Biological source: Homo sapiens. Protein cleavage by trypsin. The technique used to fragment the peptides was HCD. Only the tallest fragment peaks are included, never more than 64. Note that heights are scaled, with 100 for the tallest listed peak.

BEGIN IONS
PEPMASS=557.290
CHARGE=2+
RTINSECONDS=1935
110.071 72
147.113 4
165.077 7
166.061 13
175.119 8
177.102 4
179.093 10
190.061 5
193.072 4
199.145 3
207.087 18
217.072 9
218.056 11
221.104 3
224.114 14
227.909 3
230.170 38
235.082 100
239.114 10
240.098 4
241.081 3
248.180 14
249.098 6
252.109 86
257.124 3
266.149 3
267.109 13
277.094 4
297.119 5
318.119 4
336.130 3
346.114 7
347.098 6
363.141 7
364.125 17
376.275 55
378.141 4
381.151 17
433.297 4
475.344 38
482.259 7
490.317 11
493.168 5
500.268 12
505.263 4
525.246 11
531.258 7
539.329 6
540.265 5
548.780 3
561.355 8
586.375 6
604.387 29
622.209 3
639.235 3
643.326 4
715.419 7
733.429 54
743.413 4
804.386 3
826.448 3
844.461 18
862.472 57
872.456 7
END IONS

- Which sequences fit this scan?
  NHEEEVK(tmt) [high]

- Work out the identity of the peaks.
  235.08 -> b2-NH3; 252.11 -> b2; 110.07 -> immonium H; 862.47 -> y5; 376.28 -> y1; 733.43 -> y4; 230.17 -> tag ion; 475.34 -> y2; 604.39 -> y3; 844.46 -> y5-H2O; 364.13 -> b3-NH3; 381.15 -> b3; 224.11 -> a2; 267.11 -> HE internal; 500.27 -> y6++; 239.11 -> HE-CO internal; 715.42 -> y4-H2O; 363.14 -> b3-H2O; 586.38 -> y3-H2O; 249.10 -> HE-H2O internal; 493.17 -> b4-NH3; 622.21 -> b5-NH3; 639.24 -> b5; 548.78 -> parent-NH3++

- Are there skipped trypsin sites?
  Zero.

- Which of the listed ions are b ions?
  b2, b3 and b5.

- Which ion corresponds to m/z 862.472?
  The peak at m/z 862.472 is the ion y5, which here means the last 5 residues (EEEVK), charge 1+.